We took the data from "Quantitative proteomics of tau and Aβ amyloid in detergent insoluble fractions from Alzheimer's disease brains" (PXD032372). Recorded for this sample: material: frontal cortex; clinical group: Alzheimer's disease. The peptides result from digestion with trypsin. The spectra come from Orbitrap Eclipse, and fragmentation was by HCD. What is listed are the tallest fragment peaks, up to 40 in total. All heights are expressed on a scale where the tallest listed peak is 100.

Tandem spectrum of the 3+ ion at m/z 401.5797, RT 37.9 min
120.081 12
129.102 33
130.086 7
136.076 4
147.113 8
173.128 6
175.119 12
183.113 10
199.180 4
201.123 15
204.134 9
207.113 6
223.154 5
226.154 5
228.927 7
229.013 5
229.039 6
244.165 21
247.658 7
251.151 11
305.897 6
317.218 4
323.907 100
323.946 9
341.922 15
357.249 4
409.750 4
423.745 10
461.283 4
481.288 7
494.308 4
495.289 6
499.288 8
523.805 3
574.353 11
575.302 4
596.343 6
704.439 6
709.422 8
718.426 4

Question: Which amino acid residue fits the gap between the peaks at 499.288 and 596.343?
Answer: That is a gap of 97.055, so it matches proline (P) (residue mass 97.053).

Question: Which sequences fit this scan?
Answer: GALKEPIHIPK [firm, 99%]

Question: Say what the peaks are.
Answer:
| m/z | ion |
|---|---|
| 147.113 | y1 |
| 244.165 | y2 |
| 357.249 | y3 |
| 494.308 | y4 |
| 247.658 | y4^2 |
| 704.439 | y6 |
| 481.288 | y8^2 |
| 499.288 | b5 |
| 596.343 | b6 |
| 709.422 | b7 |
| 423.745 | b8^2 |
| 129.102 | y1-H2O |
| 130.086 | y1-NH3 |
| 226.154 | y2-H2O |

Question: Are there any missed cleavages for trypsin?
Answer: 1 left uncut: after K4.

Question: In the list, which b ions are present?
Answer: b5, b6, b7 and b8.

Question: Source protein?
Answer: Triple functional domain protein (TRIO, O75962), residues 1599 to 1609.

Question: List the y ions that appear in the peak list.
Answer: y1, y2, y3, y4, y6 and y8.